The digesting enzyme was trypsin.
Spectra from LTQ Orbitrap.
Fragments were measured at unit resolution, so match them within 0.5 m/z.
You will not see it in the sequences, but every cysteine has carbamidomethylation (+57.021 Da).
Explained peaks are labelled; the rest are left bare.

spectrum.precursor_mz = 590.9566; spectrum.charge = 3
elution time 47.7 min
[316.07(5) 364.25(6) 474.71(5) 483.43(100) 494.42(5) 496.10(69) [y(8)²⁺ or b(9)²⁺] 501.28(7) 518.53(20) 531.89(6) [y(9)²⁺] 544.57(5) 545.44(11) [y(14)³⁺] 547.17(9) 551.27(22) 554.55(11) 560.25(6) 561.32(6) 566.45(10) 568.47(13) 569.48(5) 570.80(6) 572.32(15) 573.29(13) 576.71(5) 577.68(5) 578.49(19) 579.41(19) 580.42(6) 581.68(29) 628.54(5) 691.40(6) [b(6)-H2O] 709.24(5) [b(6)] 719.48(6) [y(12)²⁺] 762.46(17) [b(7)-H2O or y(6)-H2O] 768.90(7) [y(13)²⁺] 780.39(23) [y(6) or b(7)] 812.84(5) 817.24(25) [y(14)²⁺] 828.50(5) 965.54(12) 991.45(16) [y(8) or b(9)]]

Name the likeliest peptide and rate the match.
HPVFDIAPNCLHCGK(+6)
Confidence: near certain